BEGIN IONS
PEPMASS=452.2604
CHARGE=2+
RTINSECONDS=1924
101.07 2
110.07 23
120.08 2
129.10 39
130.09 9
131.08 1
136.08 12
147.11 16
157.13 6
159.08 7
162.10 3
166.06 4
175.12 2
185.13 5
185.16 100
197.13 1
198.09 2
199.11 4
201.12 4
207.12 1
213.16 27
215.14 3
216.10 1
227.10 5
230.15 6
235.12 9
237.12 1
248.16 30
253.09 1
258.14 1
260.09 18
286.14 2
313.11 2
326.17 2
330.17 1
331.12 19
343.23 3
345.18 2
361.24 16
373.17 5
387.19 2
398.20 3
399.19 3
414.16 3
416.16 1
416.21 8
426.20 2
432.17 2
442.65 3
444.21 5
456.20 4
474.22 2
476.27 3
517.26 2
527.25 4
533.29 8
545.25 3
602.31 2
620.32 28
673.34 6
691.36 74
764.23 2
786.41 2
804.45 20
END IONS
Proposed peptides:
1) VLASGDLTK (0.99)
Modifications: none
Theoretical neutral mass: 902.5073 Da
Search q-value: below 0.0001
Protein match: Large ribosomal subunit protein uL15 (rplO, A0AA87NP19)
Position in protein: 113-121
Precursor neutral mass: 902.506 Da
Marked peaks:
y1-H2O 129.10
y1-NH3 130.09
AS-CO internal 131.08
y1 147.11
LA-CO internal 157.13
AS internal 159.08
LA internal 185.13
a2 185.16
LT-H2O internal 197.13
ASG-H2O internal 198.09
b2 213.16
LT internal 215.14
ASG internal 216.10
y2-H2O 230.15
y2 248.16
y5-H2O++ 258.14
SGD internal 260.09
GDL internal 286.14
DLT internal 330.17
ASGD internal 331.12
y3-H2O 343.23
y3 361.24
SGDL internal 373.17
GDLT internal 387.19
y4 476.27
y5 533.29
y6-H2O 602.31
y6 620.32
y7-H2O 673.34
y7 691.36
y8 804.45

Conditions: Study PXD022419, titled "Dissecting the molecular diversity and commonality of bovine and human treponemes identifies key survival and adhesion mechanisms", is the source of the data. Sample details: material: cell pellet. The digestion used trypsin. Mass spectrometer: Q Exactive.